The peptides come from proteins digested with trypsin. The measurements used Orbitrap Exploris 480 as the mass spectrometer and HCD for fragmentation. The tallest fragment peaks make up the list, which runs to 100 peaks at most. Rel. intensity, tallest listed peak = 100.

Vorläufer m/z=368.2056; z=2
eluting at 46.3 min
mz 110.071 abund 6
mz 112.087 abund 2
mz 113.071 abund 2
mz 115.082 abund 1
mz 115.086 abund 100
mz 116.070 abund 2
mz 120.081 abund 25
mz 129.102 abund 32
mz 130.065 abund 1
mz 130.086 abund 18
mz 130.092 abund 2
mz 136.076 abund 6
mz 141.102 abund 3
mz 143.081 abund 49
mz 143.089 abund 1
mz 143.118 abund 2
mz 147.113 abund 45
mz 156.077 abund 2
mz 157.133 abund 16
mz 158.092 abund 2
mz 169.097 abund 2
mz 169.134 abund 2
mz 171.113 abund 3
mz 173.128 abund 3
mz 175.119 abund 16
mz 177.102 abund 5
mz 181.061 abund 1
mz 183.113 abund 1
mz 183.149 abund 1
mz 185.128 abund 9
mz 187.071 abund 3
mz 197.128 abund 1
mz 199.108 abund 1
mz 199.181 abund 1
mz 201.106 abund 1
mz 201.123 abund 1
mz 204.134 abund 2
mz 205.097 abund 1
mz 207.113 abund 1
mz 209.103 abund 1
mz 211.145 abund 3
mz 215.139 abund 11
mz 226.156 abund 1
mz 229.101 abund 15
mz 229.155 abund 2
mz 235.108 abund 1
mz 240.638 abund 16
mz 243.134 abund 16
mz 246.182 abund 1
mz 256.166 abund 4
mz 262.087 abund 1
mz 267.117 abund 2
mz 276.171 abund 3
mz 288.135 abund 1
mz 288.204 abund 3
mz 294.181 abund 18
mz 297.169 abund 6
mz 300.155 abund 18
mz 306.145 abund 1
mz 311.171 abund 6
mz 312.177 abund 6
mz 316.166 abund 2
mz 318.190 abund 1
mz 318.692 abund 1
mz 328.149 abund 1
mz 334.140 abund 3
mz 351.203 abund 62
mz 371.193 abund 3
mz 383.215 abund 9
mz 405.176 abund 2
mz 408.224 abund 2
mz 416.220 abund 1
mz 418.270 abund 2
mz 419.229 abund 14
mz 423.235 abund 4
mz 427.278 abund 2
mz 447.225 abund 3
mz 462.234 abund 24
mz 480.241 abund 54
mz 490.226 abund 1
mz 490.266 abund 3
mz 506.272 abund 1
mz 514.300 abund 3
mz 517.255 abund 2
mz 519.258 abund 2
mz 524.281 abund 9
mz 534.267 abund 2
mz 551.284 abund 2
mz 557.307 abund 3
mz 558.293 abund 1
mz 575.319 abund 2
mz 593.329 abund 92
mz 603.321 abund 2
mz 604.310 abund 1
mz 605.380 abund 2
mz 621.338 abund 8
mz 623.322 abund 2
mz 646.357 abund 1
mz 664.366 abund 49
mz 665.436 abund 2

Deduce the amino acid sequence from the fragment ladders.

The precursor appears at m/z 368.2056 with charge 2+; its neutral mass is 734.397 Da.

Series: y; read from: C-terminus; start: water plus a proton (19.018):
y1 147.113: +128.095 = K
y2 294.181: +147.068 = F
y3 351.203: +57.022 = G
y4 480.241: +129.038 = E
y5 593.329: +113.088 = L/I
y6 664.366: +71.037 = A
Spacing between the final y ion and MH+: 71.04 = A

Reading from the N-terminal end, the b series starts at a proton (1.007):
b2 143.081: +142.074 = tentatively A + A
b3 256.166: +113.085 = L/I

Matched peptide: AALEGFK. Calculated mass: 734.396 Da. These steps cannot tell L from I.

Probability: 99%
Fragment annotation: 147.113 y1, 294.181 y2, 351.203 y3, 480.241 y4, 593.329 y5, 297.169 y5²⁺, 664.366 y6, 143.081 b2, 256.166 b3, 129.102 y1-H2O, 130.086 y1-NH3, 276.171 y2-H2O, 462.234 y4-H2O, 575.319 y5-H2O, 646.357 y6-H2O, 115.086 a2, 157.133 AL-CO internal, 177.102 GF-CO internal, 185.128 AL internal, 187.071 EG internal, 205.097 GF internal, 215.139 LE-CO internal, 243.134 LE internal, 300.155 LEG internal, 334.140 EGF internal, 371.193 ALEG internal, 447.225 LEGF internal, 120.081 immonium F